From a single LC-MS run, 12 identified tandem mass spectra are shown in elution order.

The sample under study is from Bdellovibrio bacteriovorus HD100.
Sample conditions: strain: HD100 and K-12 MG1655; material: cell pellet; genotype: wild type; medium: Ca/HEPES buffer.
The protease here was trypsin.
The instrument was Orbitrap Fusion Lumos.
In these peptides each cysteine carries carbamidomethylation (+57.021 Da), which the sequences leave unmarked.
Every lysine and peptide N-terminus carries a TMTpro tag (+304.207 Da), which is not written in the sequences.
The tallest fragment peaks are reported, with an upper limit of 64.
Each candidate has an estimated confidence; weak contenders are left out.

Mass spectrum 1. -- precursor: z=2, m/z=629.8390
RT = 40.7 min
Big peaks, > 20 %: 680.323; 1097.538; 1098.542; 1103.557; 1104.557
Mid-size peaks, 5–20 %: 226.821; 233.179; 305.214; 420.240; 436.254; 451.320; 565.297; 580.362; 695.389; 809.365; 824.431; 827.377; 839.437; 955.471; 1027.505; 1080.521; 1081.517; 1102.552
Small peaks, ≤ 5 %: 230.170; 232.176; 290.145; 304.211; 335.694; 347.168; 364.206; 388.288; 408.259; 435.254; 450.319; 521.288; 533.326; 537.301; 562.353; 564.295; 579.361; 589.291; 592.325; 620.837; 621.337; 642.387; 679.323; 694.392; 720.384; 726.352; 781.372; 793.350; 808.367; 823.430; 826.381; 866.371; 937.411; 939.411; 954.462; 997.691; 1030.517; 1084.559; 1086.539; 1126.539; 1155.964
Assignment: DIHGLEDR
Est. probability: 90%
Competing matches: nothing close
PTMs: only the fixed ones
Protein: Chromosomal replication initiator protein DnaA (dnaA, Q6MRS1)
Taxon: Bdellovibrio bacteriovorus
Measured neutral mass: 1257.663 Da
What each peak is: 290.145 = y2, 305.214 = tag ion, 364.206 = b4²⁺, 420.240 = b1, 533.326 = b2, 589.291 = y5, 620.837 = p-H2O²⁺, 642.387 = a3, 726.352 = y6, 839.437 = y7, 1084.559 = b7

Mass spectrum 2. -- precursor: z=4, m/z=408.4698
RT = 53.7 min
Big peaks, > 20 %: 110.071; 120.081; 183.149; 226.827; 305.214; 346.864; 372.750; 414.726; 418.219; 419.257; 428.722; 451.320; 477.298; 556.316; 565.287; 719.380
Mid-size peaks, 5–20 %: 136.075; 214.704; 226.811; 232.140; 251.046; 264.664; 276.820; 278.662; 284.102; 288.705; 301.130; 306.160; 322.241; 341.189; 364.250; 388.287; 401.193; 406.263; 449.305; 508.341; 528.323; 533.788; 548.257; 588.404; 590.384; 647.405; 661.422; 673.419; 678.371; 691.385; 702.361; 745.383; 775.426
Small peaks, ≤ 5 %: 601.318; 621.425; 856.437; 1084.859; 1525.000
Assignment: NHYHPIFWGR
Est. probability: 99%
Competing matches: nothing close
PTMs: only the fixed ones
Protein: Methyltransferase domain-containing protein (Bd3584, Q6MHG2)
Taxon: Bdellovibrio bacteriovorus
Measured neutral mass: 1629.850 Da
What each peak is: 110.071 = imm H, 120.081 = imm F, 136.075 = imm Y, 232.140 = y2, 278.662 = b2²⁺, 301.130 = internal-HY, 305.214 = tag ion, 401.193 = y3-NH3, 418.219 = y3, 419.257 = b1, 428.722 = b4²⁺, 528.323 = a2, 533.788 = b6²⁺, 548.257 = y4-NH3, 556.316 = b2, 565.287 = y4, 678.371 = y5, 691.385 = a3, 719.380 = b3, 775.426 = y6, 856.437 = b4

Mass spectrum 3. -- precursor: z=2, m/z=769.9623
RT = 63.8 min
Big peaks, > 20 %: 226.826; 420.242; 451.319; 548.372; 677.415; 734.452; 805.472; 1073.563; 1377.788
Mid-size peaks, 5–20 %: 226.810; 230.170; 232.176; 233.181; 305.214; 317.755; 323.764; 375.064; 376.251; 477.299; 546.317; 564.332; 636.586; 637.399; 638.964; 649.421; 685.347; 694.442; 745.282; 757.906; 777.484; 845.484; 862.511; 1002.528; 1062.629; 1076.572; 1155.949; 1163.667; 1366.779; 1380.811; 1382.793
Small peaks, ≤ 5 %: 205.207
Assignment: ATSIQPWK
Est. probability: 99%
Competing matches: nothing close
PTMs: only the fixed ones
Protein: Membrane protein (Bd1578, Q6MMP8)
Taxon: Bdellovibrio bacteriovorus
Measured neutral mass: 1537.910 Da
What each peak is: 305.214 = tag ion, 376.251 = b1, 451.319 = y1, 477.299 = b2, 546.317 = b3-H2O, 564.332 = b3, 637.399 = y2, 649.421 = a4, 677.415 = b4, 734.452 = y3, 777.484 = a5, 805.472 = b5, 845.484 = y4-NH3, 862.511 = y4, 1062.629 = y6, 1163.667 = y7

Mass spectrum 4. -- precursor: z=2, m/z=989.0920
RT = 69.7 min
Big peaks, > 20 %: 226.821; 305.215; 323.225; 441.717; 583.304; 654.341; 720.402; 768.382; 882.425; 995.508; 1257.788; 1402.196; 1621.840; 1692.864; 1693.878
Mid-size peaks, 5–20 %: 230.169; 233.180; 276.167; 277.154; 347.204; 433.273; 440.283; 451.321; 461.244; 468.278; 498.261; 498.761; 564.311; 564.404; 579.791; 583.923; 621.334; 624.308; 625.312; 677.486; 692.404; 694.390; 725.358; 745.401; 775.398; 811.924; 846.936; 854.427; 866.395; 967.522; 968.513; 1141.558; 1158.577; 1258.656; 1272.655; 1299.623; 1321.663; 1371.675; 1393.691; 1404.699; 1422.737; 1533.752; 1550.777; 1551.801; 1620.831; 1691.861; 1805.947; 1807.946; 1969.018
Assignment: QMGVPQGQGIIIK
Est. probability: 90%
Competing matches: nothing close
PTMs: only the fixed ones
Protein: Uncharacterized protein (Bd0147, Q6MRE0)
Taxon: Bdellovibrio bacteriovorus
Measured neutral mass: 1976.169 Da
What each peak is: 305.215 = tag ion, 433.273 = b1, 451.321 = y1, 564.311 = b2, 564.404 = y2, 621.334 = b3, 677.486 = y3, 692.404 = a4, 720.402 = b4, 1257.788 = y9

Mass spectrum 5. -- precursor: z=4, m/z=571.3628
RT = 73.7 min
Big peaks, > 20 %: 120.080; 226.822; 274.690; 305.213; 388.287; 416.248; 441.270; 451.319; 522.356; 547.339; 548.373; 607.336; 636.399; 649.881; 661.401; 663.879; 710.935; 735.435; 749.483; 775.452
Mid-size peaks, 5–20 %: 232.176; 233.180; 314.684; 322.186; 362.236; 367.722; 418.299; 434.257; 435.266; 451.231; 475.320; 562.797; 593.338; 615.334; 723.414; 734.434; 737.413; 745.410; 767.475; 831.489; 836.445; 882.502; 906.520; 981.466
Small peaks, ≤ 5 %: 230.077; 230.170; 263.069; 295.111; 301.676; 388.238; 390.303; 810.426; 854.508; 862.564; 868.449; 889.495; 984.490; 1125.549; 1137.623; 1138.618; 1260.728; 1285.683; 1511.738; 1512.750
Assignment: IELDNKVIINAK
Est. probability: 99%
Competing matches: nothing close
PTMs: only the fixed ones
Protein: Translation initiation factor IF-1 (infA, Q6MPA6)
Taxon: Bdellovibrio bacteriovorus
Measured neutral mass: 2281.422 Da
What each peak is: 305.213 = tag ion, 390.303 = a1, 418.299 = b1, 451.319 = y1, 522.356 = y2, 547.339 = b2, 636.399 = y3, 661.401 = b6²⁺, 710.935 = b7²⁺, 749.483 = y4, 767.475 = b8²⁺, 775.452 = b4, 862.564 = y5, 889.495 = b5

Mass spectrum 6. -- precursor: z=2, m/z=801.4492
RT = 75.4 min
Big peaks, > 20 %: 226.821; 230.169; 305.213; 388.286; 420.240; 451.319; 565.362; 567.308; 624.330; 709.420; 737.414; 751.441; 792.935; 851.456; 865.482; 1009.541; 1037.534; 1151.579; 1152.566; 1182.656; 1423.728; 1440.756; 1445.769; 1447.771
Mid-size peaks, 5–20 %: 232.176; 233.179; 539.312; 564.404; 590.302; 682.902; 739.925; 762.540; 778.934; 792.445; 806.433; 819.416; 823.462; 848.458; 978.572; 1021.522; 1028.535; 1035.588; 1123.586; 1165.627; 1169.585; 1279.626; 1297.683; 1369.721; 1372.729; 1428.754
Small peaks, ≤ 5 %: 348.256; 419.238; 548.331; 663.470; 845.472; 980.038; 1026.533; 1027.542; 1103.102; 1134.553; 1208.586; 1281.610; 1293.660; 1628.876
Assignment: DFGLNWNK
Est. probability: 99%
Competing matches: nothing close
PTMs: only the fixed ones
Protein: Putative exported protein (Bd3088, Q6MIR2)
Taxon: Bdellovibrio bacteriovorus
Measured neutral mass: 1600.884 Da
What each peak is: 305.213 = tag ion, 420.240 = b1, 451.319 = y1, 539.312 = a2, 548.331 = y2-NH3, 565.362 = y2, 567.308 = b2, 624.330 = b3, 709.420 = a4, 737.414 = b4, 751.441 = y3, 792.445 = p-H2O²⁺, 792.935 = p-NH3²⁺, 823.462 = a5, 848.458 = y4-NH3, 851.456 = b5, 865.482 = y4, 978.572 = y5, 1009.541 = a6, 1035.588 = y6, 1037.534 = b6, 1123.586 = a7, 1134.553 = b7-NH3, 1151.579 = b7, 1165.627 = y7-NH3, 1182.656 = y7

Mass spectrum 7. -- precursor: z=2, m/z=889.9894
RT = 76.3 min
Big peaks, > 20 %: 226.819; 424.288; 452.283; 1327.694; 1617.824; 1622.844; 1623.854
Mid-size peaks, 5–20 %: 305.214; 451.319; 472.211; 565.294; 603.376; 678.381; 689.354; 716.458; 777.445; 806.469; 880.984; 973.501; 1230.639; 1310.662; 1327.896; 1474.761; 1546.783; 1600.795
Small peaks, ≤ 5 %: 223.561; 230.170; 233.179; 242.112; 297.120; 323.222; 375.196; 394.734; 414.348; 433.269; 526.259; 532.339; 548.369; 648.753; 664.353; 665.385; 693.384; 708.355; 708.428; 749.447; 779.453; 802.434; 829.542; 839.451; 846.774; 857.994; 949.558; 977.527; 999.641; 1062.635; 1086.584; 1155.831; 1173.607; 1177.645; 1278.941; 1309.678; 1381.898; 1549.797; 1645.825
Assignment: FPGSLGNLSINAER
Est. probability: 99%
Competing matches: nothing close
PTMs: only the fixed ones
Protein: Branched-chain amino acid transport system substrate-binding protein (livJ, Q6MGQ1)
Taxon: Bdellovibrio bacteriovorus
Measured neutral mass: 1777.964 Da
What each peak is: 242.112 = internal-PGS, 305.214 = tag ion, 375.196 = y3, 424.288 = a1, 452.283 = b1, 472.211 = y4-NH3, 526.259 = internal-PGSLGN, 664.353 = y13²⁺, 665.385 = a4, 689.354 = y6, 693.384 = b4, 802.434 = y7, 806.469 = b5, 880.984 = p-H2O²⁺, 973.501 = y9, 977.527 = b7, 1086.584 = y10, 1173.607 = y11, 1177.645 = b9, 1230.639 = y12, 1309.678 = y13-H2O, 1310.662 = y13-NH3, 1327.694 = y13
Probable co-eluting peptide: QVAILAVAGAEK (2+, m/z 889.55): 451.319 = y1, 532.339 = b2, 603.376 = b3, 716.458 = b4, 779.453 = y5, 829.542 = b5, 949.558 = y7, 999.641 = b7, 1062.635 = y8

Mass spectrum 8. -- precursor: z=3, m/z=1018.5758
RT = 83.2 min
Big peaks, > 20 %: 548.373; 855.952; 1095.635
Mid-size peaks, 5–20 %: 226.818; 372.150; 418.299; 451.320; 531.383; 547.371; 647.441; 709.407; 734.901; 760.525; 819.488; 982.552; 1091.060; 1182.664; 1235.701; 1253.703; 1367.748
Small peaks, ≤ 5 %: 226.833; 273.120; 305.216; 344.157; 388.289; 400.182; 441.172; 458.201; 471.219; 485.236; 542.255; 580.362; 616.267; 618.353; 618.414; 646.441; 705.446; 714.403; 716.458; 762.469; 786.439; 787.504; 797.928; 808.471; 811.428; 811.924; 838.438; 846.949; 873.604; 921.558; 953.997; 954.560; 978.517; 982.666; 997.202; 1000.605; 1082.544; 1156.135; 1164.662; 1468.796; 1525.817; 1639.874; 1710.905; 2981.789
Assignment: IISSGGYISANTGNAVDANAILVPK
Est. probability: 99%
Competing matches: nothing close
PTMs: only the fixed ones
Protein: Succinate dehydrogenase subunit B (sdhB, Q6MRP9)
Taxon: Bdellovibrio bacteriovorus
Measured neutral mass: 3052.706 Da
What each peak is: 273.120 = internal-SAN, 305.216 = tag ion, 344.157 = internal-ANTG, 372.150 = internal-DANA, 400.182 = internal-NAVD, 418.299 = b1, 451.320 = y1, 531.383 = b2, 548.373 = y2, 618.414 = b3, 647.441 = y3, 705.446 = b4, 760.525 = y4, 762.469 = b5, 819.488 = b6, 873.604 = y5, 954.560 = a7, 982.552 = b7, 1095.635 = b8, 1164.662 = b9-H2O, 1182.664 = b9, 1235.701 = b10-H2O, 1253.703 = b10, 1367.748 = b11, 1468.796 = b12, 1525.817 = b13, 1639.874 = b14, 1710.905 = b15

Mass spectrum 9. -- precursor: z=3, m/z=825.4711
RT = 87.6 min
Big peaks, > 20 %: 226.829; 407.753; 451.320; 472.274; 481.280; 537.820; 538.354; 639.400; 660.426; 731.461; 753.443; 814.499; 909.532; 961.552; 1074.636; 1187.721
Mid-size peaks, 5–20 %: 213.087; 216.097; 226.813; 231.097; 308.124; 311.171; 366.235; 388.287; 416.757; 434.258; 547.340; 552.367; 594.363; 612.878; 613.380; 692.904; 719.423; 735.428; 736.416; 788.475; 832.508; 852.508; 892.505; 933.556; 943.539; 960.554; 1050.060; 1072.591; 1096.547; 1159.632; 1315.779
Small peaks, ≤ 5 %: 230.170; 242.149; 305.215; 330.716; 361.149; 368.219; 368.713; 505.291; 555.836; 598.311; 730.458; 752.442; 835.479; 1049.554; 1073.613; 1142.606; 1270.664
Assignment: EILATELLQSYGVNTSK
Est. probability: 99%
Competing matches: nothing close
PTMs: only the fixed ones
Protein: Protein nucleotidyltransferase YdiU (ydiU, Q6MM45)
Taxon: Bdellovibrio bacteriovorus
Measured neutral mass: 2473.391 Da
What each peak is: 213.087 = internal-TE-H2O, 216.097 = internal-QS, 231.097 = internal-TE, 242.149 = internal-LQ, 305.215 = tag ion, 308.124 = internal-SYG, 368.219 = y4-H2O²⁺, 368.713 = y4-NH3²⁺, 434.258 = b1, 451.320 = y1, 538.354 = y2, 547.340 = b2, 639.400 = y3, 660.426 = b3, 731.461 = b4, 735.428 = y4-H2O, 736.416 = y4-NH3, 753.443 = y4, 814.499 = b5-H2O, 832.508 = b5, 835.479 = y5-NH3, 852.508 = y5, 892.505 = y6-NH3, 909.532 = y6, 933.556 = a6, 943.539 = b6-H2O, 961.552 = b6, 1072.591 = y7, 1074.636 = b7, 1142.606 = y8-NH3, 1159.632 = y8, 1187.721 = b8, 1270.664 = y9-NH3, 1315.779 = b9

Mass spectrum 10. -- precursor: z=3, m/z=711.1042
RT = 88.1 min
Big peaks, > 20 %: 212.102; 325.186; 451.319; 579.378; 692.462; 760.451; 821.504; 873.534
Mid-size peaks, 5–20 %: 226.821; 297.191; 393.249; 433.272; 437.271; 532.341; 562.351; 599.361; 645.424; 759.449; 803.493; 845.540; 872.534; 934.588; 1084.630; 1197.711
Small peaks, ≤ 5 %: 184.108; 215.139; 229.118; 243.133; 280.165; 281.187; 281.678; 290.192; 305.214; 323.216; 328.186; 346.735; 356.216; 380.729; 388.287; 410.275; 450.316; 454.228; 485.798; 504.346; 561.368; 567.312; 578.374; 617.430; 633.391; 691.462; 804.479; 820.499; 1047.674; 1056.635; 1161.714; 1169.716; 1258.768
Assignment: QVIDIPNLIELQK
Est. probability: 99%
Competing matches: nothing close
PTMs: only the fixed ones
Protein: DNA-directed RNA polymerase subunit beta (rpoB, Q6MJ09)
Taxon: Bdellovibrio bacteriovorus
Measured neutral mass: 2130.291 Da
What each peak is: 184.108 = internal-PN-CO, 212.102 = internal-PN, 215.139 = internal-IE-CO, 229.118 = internal-ID, 243.133 = internal-IE, 281.678 = y2-NH3²⁺, 290.192 = y2²⁺, 305.214 = tag ion, 325.186 = internal-IPN, 328.186 = internal-VID, 346.735 = y3²⁺, 356.216 = internal-LIE, 433.272 = b1, 451.319 = y1, 504.346 = a2, 532.341 = b2, 561.368 = y2-H2O, 562.351 = y2-NH3, 567.312 = internal-PNLIE, 579.378 = y2, 617.430 = a3, 645.424 = b3, 692.462 = y3, 760.451 = b4, 803.493 = y4-H2O, 804.479 = y4-NH3, 821.504 = y4, 845.540 = a5, 873.534 = b5, 934.588 = y5, 1047.674 = y6, 1056.635 = a7, 1084.630 = b7, 1161.714 = y7, 1169.716 = a8, 1197.711 = b8, 1258.768 = y8

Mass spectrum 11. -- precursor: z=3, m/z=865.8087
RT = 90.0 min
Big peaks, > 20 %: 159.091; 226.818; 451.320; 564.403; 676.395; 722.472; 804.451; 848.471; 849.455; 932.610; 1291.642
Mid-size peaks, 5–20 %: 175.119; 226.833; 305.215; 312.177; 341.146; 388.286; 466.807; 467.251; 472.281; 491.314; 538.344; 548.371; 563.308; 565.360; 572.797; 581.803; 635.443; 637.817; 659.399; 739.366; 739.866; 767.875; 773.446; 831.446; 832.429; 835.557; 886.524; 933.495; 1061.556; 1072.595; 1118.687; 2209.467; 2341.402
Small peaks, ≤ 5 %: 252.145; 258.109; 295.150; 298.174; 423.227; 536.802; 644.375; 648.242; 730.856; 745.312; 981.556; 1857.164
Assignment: GGGSIQEQTEWWPLSALK
Est. probability: 99%
Competing matches: nothing close
PTMs: only the fixed ones
Protein: Phosphoenolpyruvate carboxylase (ppc, Q6MQ73)
Taxon: Bdellovibrio bacteriovorus
Measured neutral mass: 2594.404 Da
What each peak is: 159.091 = imm W, 258.109 = internal-QE, 298.174 = internal-PLS, 305.215 = tag ion, 451.320 = y1, 466.807 = y6²⁺, 563.308 = b4, 564.403 = y2, 635.443 = y3, 644.375 = y8-NH3²⁺, 676.395 = b5, 722.472 = y4, 804.451 = b6, 835.557 = y5, 932.610 = y6, 933.495 = b7, 1061.556 = b8, 1118.687 = y7, 1291.642 = b10

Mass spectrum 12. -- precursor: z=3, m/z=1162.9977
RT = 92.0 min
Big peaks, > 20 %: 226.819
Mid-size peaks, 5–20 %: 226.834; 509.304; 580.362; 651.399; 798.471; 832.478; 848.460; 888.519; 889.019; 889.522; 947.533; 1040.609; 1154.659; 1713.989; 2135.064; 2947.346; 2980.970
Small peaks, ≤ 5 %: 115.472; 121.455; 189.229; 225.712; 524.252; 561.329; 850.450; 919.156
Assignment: GFPNQVPADKIPVEAYILQFAEK
Est. probability: 90%
Competing matches: nothing close
PTMs: only the fixed ones
Protein: HD-GYP domain-containing protein (Bd1762, Q6MM79)
Taxon: Bdellovibrio bacteriovorus
Measured neutral mass: 3485.971 Da
What each peak is: 509.304 = b2, 580.362 = y2, 651.399 = y3, 798.471 = y4, 848.460 = b5, 888.519 = b11²⁺, 889.019 = b11²⁺ iso1, 889.522 = b11²⁺ iso2, 947.533 = b6